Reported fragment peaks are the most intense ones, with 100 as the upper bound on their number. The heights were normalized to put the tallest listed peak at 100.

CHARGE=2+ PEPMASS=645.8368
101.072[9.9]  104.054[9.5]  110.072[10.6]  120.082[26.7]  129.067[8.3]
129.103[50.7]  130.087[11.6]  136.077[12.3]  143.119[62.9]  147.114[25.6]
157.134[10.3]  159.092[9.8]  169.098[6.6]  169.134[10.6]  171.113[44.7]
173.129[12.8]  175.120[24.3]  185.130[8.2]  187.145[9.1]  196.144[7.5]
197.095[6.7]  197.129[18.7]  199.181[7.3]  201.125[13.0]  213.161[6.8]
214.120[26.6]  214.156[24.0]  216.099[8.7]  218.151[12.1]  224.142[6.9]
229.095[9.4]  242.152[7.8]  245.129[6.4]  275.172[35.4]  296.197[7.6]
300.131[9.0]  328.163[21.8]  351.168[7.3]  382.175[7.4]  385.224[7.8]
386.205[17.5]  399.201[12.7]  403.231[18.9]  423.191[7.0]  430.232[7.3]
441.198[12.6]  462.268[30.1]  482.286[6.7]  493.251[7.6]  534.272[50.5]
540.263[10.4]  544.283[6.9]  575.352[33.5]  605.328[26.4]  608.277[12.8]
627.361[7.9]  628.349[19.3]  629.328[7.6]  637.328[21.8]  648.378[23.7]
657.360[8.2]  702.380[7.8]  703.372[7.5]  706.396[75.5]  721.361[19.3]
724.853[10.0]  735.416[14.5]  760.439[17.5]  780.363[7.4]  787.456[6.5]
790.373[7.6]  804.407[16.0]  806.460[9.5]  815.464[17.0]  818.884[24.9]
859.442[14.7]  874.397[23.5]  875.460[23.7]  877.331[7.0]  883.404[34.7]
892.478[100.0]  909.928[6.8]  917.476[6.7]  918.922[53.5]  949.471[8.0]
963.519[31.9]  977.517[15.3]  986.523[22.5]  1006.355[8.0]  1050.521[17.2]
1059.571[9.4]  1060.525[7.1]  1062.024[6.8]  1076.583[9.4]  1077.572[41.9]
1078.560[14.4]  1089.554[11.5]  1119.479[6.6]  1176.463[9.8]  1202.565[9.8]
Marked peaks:
175.120  y1 +R
462.268  y4 +SLS
575.352  y5 +I
706.396  y6 +M
892.478  y7 +W
963.519  y8 +A
214.120  b2 +VN
328.163  b3 +N
399.201  b4 +A
245.129  y2-NH3
875.460  y7-NH3
1060.525  y9-NH3
197.095  b2-NH3
382.175  b4-NH3
637.328  precursor-NH3^2+
300.131  int. NNA
104.054  immonium M
159.092  immonium W
Ranked matches:
#1 VNNAWMISLSR 99%
Mods: none
Calculated mass: 1289.6550 Da
Mass error: +3.1 ppm
Protein: histidine kinase (C3Y92_19530, A0A4P6I5F6)
Location: 151-161
Neutral mass: 1289.659 Da
Residues the ladder does not order: V1-N2, S8-S10
Looks chimeric with: QITDLLDAAGM(+15.99)K (2+), giving y1 147.114, b2 242.152, y6 608.277, y7 721.361, y9 949.471, y10 1050.521

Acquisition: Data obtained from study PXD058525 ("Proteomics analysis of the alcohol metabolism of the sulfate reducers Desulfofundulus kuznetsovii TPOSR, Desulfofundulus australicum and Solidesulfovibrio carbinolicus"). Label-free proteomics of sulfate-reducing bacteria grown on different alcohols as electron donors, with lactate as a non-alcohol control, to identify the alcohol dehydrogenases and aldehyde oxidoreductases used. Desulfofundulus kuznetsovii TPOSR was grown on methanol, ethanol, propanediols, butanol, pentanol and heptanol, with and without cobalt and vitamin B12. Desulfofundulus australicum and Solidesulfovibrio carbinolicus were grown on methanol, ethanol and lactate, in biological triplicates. Sample details: material: cells; genotype: wild type; treatment: electron donor: methanol; dose: 20 mM; medium: sulfate basal medium with cobalt and vitamin B12; time: mid-exponential phase. Proteolytic enzyme: trypsin. Setup: Orbitrap Exploris 480, HCD.